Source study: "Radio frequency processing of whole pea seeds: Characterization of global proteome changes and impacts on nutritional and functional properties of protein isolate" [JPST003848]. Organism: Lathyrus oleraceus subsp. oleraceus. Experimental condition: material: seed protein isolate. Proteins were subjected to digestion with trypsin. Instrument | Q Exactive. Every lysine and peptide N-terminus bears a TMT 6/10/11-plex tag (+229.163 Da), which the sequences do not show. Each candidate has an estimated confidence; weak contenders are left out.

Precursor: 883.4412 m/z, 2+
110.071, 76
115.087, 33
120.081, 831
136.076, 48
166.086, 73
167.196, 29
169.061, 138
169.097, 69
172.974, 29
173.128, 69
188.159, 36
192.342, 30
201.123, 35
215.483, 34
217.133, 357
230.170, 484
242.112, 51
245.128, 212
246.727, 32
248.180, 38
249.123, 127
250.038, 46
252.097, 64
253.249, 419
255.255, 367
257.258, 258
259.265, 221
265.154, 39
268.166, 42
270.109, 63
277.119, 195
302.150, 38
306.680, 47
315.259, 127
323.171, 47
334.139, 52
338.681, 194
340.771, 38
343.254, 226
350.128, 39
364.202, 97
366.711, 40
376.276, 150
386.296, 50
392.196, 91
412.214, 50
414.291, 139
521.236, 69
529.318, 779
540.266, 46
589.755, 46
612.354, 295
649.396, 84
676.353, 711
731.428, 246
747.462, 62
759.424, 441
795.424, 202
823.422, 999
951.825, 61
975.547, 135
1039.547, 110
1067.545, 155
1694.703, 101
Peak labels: 166.086 (y1+); 265.154 (y2+); 343.254 (b1+); 414.291 (b2+); 529.318 (b3+); 676.353 (b4+); 823.422 (b5+); 1067.545 (b7+); 612.354 (b4-CH4SO+); 759.424 (b5-CH4SO+); 315.259 (a1+); 386.296 (a2+); 795.424 (a5+); 1039.547 (a7+); 334.139 (internal-FEG); 392.196 (internal-FPF); 521.236 (internal-PFFE); 120.081 (F immonium); 230.170 (whole tag)
Suggested sequence: IADM(ox)FPFFEGTVF [99%]
Formula: C83[13C]4H121N14[15N]O22S
Calculated monoisotopic mass: 1764.8636 Da
Mass error: +2.4 ppm
Order taken from the database: P6-F7, F8-T11